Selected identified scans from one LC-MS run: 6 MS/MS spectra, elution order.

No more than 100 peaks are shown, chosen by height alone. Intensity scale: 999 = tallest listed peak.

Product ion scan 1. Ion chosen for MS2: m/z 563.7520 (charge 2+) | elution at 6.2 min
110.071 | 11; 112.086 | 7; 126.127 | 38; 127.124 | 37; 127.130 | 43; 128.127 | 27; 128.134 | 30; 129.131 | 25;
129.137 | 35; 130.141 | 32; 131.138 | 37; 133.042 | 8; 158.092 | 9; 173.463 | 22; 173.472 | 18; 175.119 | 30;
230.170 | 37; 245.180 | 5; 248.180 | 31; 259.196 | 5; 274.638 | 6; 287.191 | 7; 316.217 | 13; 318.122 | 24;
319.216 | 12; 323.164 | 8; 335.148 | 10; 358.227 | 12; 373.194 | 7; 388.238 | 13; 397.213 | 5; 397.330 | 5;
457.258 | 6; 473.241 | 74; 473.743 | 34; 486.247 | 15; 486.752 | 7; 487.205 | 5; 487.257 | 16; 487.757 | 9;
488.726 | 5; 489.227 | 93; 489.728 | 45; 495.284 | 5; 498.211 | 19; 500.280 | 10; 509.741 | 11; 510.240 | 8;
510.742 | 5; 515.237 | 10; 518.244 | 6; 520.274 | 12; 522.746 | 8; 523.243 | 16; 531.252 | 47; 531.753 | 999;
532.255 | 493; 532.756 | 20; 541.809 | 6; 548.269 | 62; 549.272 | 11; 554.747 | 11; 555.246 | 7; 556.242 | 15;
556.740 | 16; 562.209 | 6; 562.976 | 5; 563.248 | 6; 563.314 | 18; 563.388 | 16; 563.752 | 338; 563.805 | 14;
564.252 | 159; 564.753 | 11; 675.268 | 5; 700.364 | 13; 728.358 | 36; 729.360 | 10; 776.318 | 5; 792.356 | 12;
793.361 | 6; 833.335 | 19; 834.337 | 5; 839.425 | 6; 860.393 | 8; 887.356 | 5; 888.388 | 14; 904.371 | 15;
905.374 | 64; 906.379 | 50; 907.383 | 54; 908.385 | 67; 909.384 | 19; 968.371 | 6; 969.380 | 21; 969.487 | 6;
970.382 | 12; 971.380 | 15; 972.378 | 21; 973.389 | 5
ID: [TMT6plex]-GTC[Carbamidomethyl]PM[Oxidation]C[Carbamidomethyl]R (probable, 90%)
Mods: a TMT 6/10/11-plex tag on the N-terminus, carbamidomethylation on C3, oxidation on M5 and carbamidomethylation on C6
Theoretical neutral mass: 1125.4932 Da
Explained intensity: 71%
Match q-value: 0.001
Protein's organism: Chaetomium thermophilum
Fragment matches:
175.119	y1
335.148	y2
287.191	b1
388.238	b2
548.269	b3
792.356	b5
158.092	y1-NH3
318.122	y2-NH3
515.237	y4-CH4SO
675.268	y5-CH4SO
776.318	y6-CH4SO
728.358	b5-CH4SO
888.388	b6-CH4SO
259.196	a1
520.274	a3
531.753	prec-CH4SO++
554.747	prec-H2O++
563.752	prec++
112.086	imm. R-NH3
133.042	imm. C(cam)
230.170	tag ion
126.127	reporter ion
127.124	reporter ion
127.130	reporter ion
128.127	reporter ion
128.134	reporter ion
129.131	reporter ion
129.137	reporter ion
130.141	reporter ion
131.138	reporter ion
532.255	prec-CH4SO++ isotope
532.756	prec-CH4SO++ 2nd isotope
549.272	b3 isotope
555.246	prec-H2O++ isotope
564.252	prec++ isotope
564.753	prec++ 2nd isotope
729.360	b5-CH4SO isotope
793.361	b5 isotope

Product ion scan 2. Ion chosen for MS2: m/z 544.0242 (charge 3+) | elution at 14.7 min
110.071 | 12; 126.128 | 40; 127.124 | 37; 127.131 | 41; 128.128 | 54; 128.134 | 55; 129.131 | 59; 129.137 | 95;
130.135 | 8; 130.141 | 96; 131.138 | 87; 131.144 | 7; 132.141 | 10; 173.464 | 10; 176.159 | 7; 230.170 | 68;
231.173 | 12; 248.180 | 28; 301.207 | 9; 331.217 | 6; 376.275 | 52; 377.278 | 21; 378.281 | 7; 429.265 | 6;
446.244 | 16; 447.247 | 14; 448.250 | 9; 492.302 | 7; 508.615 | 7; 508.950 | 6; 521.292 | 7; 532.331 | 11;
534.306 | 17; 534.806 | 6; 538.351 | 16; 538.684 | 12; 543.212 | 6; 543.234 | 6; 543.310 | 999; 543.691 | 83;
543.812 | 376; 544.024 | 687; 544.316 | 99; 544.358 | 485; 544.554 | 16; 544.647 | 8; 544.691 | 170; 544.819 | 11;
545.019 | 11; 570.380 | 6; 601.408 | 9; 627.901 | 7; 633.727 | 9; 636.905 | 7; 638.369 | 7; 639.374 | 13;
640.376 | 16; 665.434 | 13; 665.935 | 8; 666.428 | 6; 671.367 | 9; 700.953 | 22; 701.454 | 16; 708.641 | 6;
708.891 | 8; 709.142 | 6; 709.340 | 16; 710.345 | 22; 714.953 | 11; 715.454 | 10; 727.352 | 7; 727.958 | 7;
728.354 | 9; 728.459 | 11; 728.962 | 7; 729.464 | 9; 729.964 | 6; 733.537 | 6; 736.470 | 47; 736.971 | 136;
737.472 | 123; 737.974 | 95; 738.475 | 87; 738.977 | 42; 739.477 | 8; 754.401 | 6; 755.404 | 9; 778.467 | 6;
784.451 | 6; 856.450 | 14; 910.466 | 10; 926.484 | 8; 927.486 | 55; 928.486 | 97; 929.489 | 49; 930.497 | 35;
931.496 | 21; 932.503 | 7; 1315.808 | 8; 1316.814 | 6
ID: [TMT6plex]-AQNQLLK[TMT6plex]K[TMT6plex] (probable, 90%)
Mods: a TMT 6/10/11-plex tag on the N-terminus, a TMT 6/10/11-plex tag on K7 and a TMT 6/10/11-plex tag on K8
Theoretical neutral mass: 1629.0546 Da
Explained intensity: 43%
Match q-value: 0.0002
Protein's organism: Chaetomium thermophilum
Fragment matches:
376.275	y1
733.537	y2
601.408	y6++
665.434	y7++
301.207	b1
429.265	b2
671.367	b4
784.451	b5
627.901	b7++
538.351	prec-NH3+++
544.024	prec+++
230.170	tag ion
126.128	reporter ion
127.124	reporter ion
127.131	reporter ion
128.128	reporter ion
128.134	reporter ion
129.131	reporter ion
129.137	reporter ion
130.135	reporter ion
130.141	reporter ion
131.138	reporter ion
131.144	reporter ion
132.141	reporter ion isotope
231.173	tag ion isotope
377.278	y1 isotope
378.281	y1 2nd isotope
538.684	prec-NH3+++ isotope
544.358	prec+++ isotope
544.691	prec+++ 2nd isotope
665.935	y7++ isotope

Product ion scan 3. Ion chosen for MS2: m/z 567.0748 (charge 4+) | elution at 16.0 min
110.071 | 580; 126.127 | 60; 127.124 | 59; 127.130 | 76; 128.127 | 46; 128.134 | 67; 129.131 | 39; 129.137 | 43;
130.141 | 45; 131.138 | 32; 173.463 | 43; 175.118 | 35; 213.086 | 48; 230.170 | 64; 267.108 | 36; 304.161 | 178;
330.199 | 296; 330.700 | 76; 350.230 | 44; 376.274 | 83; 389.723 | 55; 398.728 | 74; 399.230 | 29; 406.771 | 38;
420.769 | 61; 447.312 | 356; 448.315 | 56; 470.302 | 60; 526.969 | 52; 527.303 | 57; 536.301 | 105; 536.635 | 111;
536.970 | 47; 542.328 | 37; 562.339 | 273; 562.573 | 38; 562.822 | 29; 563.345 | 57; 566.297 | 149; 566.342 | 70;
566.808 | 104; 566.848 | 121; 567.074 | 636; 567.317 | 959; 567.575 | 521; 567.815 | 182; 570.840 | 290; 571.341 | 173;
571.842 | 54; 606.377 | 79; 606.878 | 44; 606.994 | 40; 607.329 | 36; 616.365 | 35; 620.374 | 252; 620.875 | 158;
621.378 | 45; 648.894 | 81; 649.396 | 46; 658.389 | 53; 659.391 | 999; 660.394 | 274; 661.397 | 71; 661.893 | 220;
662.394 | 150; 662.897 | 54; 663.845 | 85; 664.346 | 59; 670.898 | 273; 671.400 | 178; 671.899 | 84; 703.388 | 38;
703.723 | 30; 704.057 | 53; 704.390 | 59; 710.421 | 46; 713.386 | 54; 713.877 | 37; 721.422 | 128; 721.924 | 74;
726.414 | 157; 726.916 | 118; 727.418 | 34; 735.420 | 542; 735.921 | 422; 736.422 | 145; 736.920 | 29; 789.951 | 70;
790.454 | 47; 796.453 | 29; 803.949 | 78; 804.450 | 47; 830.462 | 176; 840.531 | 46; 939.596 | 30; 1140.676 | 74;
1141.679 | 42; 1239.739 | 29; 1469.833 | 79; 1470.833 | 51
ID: [TMT6plex]-RPMIIVGSGVTEHPDAK[TMT6plex] (secure, 99%)
Mods: a TMT 6/10/11-plex tag on the N-terminus and a TMT 6/10/11-plex tag on K17
Theoretical neutral mass: 2264.2717 Da
Explained intensity: 71%
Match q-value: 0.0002
Protein's organism: Chaetomium thermophilum
Fragment matches:
376.274	y1
447.312	y2
562.339	y3
659.391	y4
330.199	y4++
796.453	y5
398.728	y5++
663.845	y11++
840.531	b5
420.769	b5++
939.596	b6
470.302	b6++
542.328	b8++
1140.676	b9
570.840	b9++
1239.739	b10
620.374	b10++
670.898	b11++
1469.833	b12
735.420	b12++
803.949	b13++
536.301	b13+++
606.994	b15+++
389.723	y5-H2O++
710.421	b4-NH3
661.893	b11-H2O++
726.414	b12-H2O++
562.573	prec-H2O++++
562.822	prec-NH3++++
567.074	prec++++
213.086	PD internal
267.108	EH internal
110.071	imm. H
230.170	tag ion
126.127	reporter ion
127.124	reporter ion
127.130	reporter ion
128.127	reporter ion
128.134	reporter ion
129.131	reporter ion
129.137	reporter ion
130.141	reporter ion
131.138	reporter ion
330.700	y4++ isotope
399.230	y5++ isotope
448.315	y2 isotope
536.635	b13+++ isotope
536.970	b13+++ 2nd isotope
563.345	y3 isotope
571.341	b9++ isotope
571.842	b9++ 2nd isotope
607.329	b15+++ isotope
620.875	b10++ isotope
621.378	b10++ 2nd isotope
660.394	y4 isotope
661.397	y4 2nd isotope
662.394	b11-H2O++ isotope
662.897	b11-H2O++ 2nd isotope
664.346	y11++ isotope
671.400	b11++ isotope
671.899	b11++ 2nd isotope
726.916	b12-H2O++ isotope
727.418	b12-H2O++ 2nd isotope
735.921	b12++ isotope
736.422	b12++ 2nd isotope
736.920	b12++ 3rd isotope
804.450	b13++ isotope
1141.679	b9 isotope
1470.833	b12 isotope

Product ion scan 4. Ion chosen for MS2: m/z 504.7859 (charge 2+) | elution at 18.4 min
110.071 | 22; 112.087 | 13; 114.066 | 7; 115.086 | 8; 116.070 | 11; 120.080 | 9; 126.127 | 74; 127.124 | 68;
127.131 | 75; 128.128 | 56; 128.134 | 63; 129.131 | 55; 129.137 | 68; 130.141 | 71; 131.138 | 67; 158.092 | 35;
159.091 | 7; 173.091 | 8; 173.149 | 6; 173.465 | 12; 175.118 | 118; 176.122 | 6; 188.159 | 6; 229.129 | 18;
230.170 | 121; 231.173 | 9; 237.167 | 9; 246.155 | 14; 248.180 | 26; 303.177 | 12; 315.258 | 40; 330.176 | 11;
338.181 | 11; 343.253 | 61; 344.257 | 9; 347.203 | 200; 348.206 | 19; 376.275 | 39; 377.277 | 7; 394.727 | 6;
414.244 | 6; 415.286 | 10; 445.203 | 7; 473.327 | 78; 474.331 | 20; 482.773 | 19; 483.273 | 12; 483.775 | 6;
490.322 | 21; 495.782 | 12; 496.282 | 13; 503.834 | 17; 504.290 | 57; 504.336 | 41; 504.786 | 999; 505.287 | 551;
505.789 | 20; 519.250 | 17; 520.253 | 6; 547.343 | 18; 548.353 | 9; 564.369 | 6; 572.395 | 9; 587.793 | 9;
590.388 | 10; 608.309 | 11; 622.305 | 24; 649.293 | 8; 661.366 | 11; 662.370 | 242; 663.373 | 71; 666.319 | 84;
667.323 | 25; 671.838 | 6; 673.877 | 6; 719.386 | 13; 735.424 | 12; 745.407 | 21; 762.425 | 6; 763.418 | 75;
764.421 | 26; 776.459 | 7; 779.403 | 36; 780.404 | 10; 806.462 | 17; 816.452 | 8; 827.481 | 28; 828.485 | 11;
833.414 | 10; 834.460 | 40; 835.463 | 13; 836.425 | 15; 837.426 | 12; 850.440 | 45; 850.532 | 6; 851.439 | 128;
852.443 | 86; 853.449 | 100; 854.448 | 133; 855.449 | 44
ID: [TMT6plex]-IFGDTAR (secure, 99%)
Mods: a TMT 6/10/11-plex tag on the N-terminus
Theoretical neutral mass: 1007.5603 Da
Explained intensity: 74%
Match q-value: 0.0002
Protein's organism: Chaetomium thermophilum
Fragment matches:
175.118	y1
246.155	y2
347.203	y3
519.250	y5
666.319	y6
343.253	b1
490.322	b2
547.343	b3
662.370	b4
763.418	b5
834.460	b6
158.092	y1-NH3
229.129	y2-NH3
330.176	y3-NH3
445.203	y4-NH3
649.293	y6-NH3
745.407	b5-H2O
315.258	a1
735.424	a5
806.462	a6
495.782	prec-H2O++
504.786	prec++
173.091	TA internal
112.087	imm. R-NH3
120.080	imm. F
230.170	tag ion
126.127	reporter ion
127.124	reporter ion
127.131	reporter ion
128.128	reporter ion
128.134	reporter ion
129.131	reporter ion
129.137	reporter ion
130.141	reporter ion
131.138	reporter ion
176.122	y1 isotope
231.173	tag ion isotope
344.257	b1 isotope
348.206	y3 isotope
496.282	prec-H2O++ isotope
505.287	prec++ isotope
505.789	prec++ 2nd isotope
520.253	y5 isotope
663.373	b4 isotope
667.323	y6 isotope
764.421	b5 isotope
835.463	b6 isotope

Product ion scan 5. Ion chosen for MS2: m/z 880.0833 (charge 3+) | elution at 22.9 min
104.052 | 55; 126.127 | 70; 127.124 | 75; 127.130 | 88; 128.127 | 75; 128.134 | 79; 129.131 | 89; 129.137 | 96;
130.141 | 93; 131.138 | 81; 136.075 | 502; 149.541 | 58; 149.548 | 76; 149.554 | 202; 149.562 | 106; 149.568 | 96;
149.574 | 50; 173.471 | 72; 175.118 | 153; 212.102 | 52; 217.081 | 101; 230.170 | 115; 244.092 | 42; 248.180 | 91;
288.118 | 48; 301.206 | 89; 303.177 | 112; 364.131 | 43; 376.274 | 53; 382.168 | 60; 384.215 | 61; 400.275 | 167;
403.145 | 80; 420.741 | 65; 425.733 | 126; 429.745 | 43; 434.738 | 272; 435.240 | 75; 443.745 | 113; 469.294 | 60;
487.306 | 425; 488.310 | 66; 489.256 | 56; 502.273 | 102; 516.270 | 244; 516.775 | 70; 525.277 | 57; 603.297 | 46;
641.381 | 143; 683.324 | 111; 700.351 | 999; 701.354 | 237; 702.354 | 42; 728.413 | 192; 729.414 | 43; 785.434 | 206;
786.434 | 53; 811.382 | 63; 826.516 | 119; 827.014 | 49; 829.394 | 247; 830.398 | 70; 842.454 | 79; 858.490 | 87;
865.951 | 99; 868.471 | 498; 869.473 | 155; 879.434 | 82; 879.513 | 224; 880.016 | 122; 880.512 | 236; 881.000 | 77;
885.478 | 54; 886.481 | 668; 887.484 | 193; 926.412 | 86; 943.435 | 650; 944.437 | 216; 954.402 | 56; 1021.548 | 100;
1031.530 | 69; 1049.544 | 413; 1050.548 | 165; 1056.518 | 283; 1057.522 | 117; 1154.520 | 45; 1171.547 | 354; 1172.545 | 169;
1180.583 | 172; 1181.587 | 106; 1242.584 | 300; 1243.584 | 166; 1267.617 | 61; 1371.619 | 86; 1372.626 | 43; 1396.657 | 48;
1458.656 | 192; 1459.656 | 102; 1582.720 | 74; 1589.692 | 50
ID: [TMT6plex]-AVSPGSGTYMSEADINEPNWQR (secure, 99%)
Mods: a TMT 6/10/11-plex tag on the N-terminus
Theoretical neutral mass: 2637.2332 Da
Explained intensity: 77%
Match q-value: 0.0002
Protein's organism: Chaetomium thermophilum
Fragment matches:
175.118	y1
303.177	y2
489.256	y3
603.297	y4
700.351	y5
829.394	y6
943.435	y7
1056.518	y8
1171.547	y9
1242.584	y10
1371.619	y11
1458.656	y12
1589.692	y13
301.206	b1
400.275	b2
487.306	b3
641.381	b5
728.413	b6
785.434	b7
886.481	b8
1049.544	b9
1180.583	b10
1267.617	b11
1396.657	b12
1582.720	b14
683.324	y5-NH3
811.382	y6-H2O
926.412	y7-NH3
1154.520	y9-NH3
469.294	b3-H2O
868.471	b8-H2O
1031.530	b9-H2O
858.490	a8
1021.548	a9
212.102	PN internal
217.081	SE internal
244.092	NE internal
288.118	SEA internal
403.145	SEAD internal
104.052	imm. M
136.075	imm. Y
230.170	tag ion
126.127	reporter ion
127.124	reporter ion
127.130	reporter ion
128.127	reporter ion
128.134	reporter ion
129.131	reporter ion
129.137	reporter ion
130.141	reporter ion
131.138	reporter ion
488.310	b3 isotope
701.354	y5 isotope
702.354	y5 2nd isotope
729.414	b6 isotope
786.434	b7 isotope
830.398	y6 isotope
869.473	b8-H2O isotope
887.484	b8 isotope
944.437	y7 isotope
1050.548	b9 isotope
1057.522	y8 isotope
1172.545	y9 isotope
1181.587	b10 isotope
1243.584	y10 isotope
1372.626	y11 isotope
1459.656	y12 isotope

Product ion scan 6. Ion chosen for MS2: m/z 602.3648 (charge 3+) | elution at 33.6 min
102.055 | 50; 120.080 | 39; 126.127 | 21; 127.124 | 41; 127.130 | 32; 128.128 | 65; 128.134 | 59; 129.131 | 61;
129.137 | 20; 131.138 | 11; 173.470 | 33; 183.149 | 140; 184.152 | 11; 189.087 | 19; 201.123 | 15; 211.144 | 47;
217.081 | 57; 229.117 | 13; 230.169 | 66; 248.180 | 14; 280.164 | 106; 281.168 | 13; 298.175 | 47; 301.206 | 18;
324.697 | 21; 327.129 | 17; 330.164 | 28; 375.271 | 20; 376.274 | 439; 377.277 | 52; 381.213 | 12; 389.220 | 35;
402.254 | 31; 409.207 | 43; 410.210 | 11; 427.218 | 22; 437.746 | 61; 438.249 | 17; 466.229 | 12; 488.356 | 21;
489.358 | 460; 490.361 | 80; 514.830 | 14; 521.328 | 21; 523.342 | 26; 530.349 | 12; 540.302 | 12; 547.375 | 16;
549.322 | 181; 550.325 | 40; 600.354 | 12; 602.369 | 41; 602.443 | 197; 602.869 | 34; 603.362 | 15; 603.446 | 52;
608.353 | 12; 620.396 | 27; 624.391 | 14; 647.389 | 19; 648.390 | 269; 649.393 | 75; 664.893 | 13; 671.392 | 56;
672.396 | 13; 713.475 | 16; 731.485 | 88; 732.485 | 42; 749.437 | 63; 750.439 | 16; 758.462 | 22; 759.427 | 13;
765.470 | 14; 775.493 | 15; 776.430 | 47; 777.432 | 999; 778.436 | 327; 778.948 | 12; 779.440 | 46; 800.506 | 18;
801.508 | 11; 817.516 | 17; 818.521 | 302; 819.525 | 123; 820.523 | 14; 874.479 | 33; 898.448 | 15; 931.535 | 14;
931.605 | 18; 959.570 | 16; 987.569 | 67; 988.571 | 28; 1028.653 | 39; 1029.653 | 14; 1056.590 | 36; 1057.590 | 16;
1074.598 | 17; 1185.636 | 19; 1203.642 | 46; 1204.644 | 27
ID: [TMT6plex]-ATFVEPISELLK[TMT6plex] (secure, 99%)
Mods: a TMT 6/10/11-plex tag on the N-terminus and a TMT 6/10/11-plex tag on K12
Theoretical neutral mass: 1804.0752 Da
Explained intensity: 84%
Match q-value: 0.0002
Protein's organism: Chaetomium thermophilum
Fragment matches:
376.274	y1
489.358	y2
731.485	y4
818.521	y5
931.605	y6
1028.653	y7
514.830	y7++
301.206	b1
402.254	b2
549.322	b3
648.390	b4
777.432	b5
874.479	b6
987.569	b7
1074.598	b8
1203.642	b9
713.475	y4-H2O
800.506	y5-H2O
759.427	b5-H2O
1056.590	b8-H2O
1185.636	b9-H2O
521.328	a3
620.396	a4
749.437	a5
959.570	a7
183.149	PI-CO internal
189.087	SE-CO internal
201.123	IS internal
211.144	PI internal
217.081	SE internal
229.117	VE internal
280.164	PIS-H2O internal
298.175	PIS internal
330.164	ISE internal
427.218	EPIS internal
540.302	PISEL internal
102.055	imm. E
120.080	imm. F
230.169	tag ion
126.127	reporter ion
127.124	reporter ion
127.130	reporter ion
128.128	reporter ion
128.134	reporter ion
129.131	reporter ion
129.137	reporter ion
131.138	reporter ion
184.152	PI-CO internal isotope
281.168	PIS-H2O internal isotope
377.277	y1 isotope
490.361	y2 isotope
550.325	b3 isotope
649.393	b4 isotope
732.485	y4 isotope
750.439	a5 isotope
778.436	b5 isotope
779.440	b5 2nd isotope
801.508	y5-H2O isotope
819.525	y5 isotope
820.523	y5 2nd isotope
988.571	b7 isotope
1029.653	y7 isotope
1057.590	b8-H2O isotope
1204.644	b9 isotope

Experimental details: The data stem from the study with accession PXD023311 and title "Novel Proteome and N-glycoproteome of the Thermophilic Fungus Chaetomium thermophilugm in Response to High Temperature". This sample is of Thermochaetoides thermophila origin. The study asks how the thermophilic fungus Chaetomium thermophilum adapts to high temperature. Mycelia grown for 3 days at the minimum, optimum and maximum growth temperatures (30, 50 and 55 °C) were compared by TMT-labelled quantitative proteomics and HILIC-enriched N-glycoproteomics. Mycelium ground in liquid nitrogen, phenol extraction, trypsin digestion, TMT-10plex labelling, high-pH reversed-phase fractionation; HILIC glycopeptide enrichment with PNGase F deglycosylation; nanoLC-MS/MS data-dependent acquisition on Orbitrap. Conditions of this sample: strain: CGMCC 3.17990; material: mycelium; medium: CCM medium; time: 3 days growth; temperature: 30, 50 and 55 °C mixed in one TMT set; fraction: 10. Protein digestion was performed with trypsin. Spectra from Q Exactive Plus, fragmentation method HCD.